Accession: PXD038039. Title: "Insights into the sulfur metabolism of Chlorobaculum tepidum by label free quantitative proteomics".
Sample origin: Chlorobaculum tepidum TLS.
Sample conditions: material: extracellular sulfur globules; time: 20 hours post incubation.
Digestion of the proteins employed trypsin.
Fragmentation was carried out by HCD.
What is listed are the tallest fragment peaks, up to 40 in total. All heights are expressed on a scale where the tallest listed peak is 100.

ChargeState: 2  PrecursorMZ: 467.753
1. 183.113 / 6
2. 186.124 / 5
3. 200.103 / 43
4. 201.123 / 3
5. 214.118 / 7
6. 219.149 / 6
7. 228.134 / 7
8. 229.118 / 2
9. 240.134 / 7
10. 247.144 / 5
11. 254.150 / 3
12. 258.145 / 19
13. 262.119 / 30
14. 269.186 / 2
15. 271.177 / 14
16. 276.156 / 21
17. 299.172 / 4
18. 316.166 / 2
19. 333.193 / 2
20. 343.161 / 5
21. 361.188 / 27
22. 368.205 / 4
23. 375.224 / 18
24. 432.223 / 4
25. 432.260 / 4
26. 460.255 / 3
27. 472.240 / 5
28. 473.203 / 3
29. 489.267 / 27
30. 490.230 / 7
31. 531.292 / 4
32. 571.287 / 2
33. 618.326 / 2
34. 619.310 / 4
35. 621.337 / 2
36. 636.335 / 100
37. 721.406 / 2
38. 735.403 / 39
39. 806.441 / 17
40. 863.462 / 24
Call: AGAVFNVEK
Estimated probability: 99%
Chemical formula: C42H67N11O13
Matched intensity: 92%
Bonds covered: 7 of 8
Species: Chlorobaculum tepidum
Measured neutral mass: 933.491 Da
Residues whose order the peaks leave open: E8-K9
Peaks accounted for:
- 186.12: NV-CO internal
- 200.10: b3
- 201.12: VE-CO internal
- 214.12: NV internal
- 219.15: VF-CO internal
- 228.13: GAV internal
- 229.12: VE internal
- 247.14: VF internal
- 258.15: y2-H2O
- 262.12: FN internal
- 271.18: a4
- 276.16: y2
- 299.17: b4
- 343.16: NVE internal
- 361.19: VFN internal
- 368.21: y6²⁺
- 375.22: y3
- 432.22: AVFN internal
- 460.26: VFNV internal
- 472.24: y4-NH3
- 489.27: y4
- 490.23: FNVE internal
- 618.33: y5-H2O
- 619.31: y5-NH3
- 636.34: y5
- 735.40: y6
- 806.44: y7
- 863.46: y8